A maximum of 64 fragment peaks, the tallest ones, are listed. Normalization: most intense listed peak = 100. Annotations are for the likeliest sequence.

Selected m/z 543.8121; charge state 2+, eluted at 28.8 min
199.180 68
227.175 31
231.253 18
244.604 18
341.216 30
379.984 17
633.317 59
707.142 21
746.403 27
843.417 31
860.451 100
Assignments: 633.317 [y5], 746.403 [y6], 860.451 [y7], 227.175 [b2], 341.216 [b3], 843.417 [y7-17], 199.180 [a2]
Matches: {"LLNLEDTLR": "90%"}
Modifications: none
Elemental formula: C47H83N13O16
Calculated monoisotopic mass: 1085.6081 Da
Error: +1.4 ppm
Intensity explained: 83%
Bond coverage: 3 of 8
Species: Eubacterium maltosivorans

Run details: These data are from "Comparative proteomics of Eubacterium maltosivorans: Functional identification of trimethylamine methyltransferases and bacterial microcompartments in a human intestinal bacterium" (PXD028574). Derived from Eubacterium maltosivorans. The sample: material: cells; medium: basal medium with 2.5 g/L peptone and 2.5 g/L yeast extract; time: late exponential phase. The peptides result from digestion with trypsin. Fragmentation: HCD; instrument: Orbitrap Exploris 480.